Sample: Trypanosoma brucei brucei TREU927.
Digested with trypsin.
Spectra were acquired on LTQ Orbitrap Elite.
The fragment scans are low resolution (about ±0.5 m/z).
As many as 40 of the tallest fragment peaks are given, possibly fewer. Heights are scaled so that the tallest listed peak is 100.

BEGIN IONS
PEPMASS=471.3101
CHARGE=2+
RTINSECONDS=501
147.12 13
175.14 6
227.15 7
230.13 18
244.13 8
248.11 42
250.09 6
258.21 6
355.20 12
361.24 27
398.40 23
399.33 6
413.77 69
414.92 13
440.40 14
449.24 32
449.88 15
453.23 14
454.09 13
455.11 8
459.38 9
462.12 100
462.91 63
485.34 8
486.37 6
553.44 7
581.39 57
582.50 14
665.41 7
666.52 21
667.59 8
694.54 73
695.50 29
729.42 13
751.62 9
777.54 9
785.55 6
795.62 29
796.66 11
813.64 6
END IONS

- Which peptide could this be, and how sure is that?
  RTPLIITK (confidence 99%)

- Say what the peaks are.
  prec-H2O++ 462.12
b6 694.54
b5 581.39
y2 248.11
b6 isotope 695.50
b7 795.62
y3 361.24
b7++ 398.40
a6 or y6-H2O 666.52
a2 or y2-H2O 230.13
b5 isotope 582.50
y1 147.12
b3 355.20
b7 isotope 796.66
b7-H2O 777.54
a5 553.44
y7 785.55
b2 258.21